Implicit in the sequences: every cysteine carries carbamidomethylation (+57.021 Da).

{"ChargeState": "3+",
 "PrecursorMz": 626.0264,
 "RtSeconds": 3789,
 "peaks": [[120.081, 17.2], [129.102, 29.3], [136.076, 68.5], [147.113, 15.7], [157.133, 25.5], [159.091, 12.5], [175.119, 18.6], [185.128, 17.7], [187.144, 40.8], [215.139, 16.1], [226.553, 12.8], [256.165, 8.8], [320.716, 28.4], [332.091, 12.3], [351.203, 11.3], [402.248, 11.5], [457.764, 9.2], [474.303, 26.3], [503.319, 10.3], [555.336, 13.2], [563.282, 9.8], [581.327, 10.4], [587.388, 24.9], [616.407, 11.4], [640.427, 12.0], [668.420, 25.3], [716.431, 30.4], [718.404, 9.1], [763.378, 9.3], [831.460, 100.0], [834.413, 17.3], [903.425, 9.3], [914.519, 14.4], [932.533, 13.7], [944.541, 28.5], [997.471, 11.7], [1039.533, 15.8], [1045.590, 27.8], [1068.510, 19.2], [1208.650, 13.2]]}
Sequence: KRAQAIYTIDELSVLR
Estimated confidence: 99%
Mods: none
Elemental formula: C83H142N24O25
Theoretical neutral mass: 1875.0578 Da
Precursor error: -0.2 ppm
Cleavages seen: 9 of 15
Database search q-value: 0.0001
Source protein: Hydrogenase, Fe-only (Ferpe_0292, H9UA90)
Position in protein: 521-536
Precursor neutral mass: 1875.057 Da
Order taken from the database: K1-A5, S13-L15
Ions assigned:
175.12: y1+
474.30: y4+
587.39: y5+
716.43: y6+
831.46: y7+
944.54: y8+
1045.59: y9+
1208.65: y10+
555.34: b5+
668.42: b6+
932.53: b8+
914.52: b8-H2O+
457.76: b8-H2O++
640.43: a6+
157.13: int(AI-CO)
185.13: int(AI)
187.14: int(TI-CO)
215.14: int(TI)
136.08: immonium Y

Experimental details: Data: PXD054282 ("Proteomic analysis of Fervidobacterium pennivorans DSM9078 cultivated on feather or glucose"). Species: Fervidobacterium pennivorans DSM 9078. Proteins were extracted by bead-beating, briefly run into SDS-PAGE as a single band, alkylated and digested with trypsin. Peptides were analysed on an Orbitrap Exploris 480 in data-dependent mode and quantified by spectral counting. Conditions of this sample: strain: DSM 9078; genome: CP003260. Cleaved with trypsin. What were the spectra measured on? Orbitrap Exploris 480.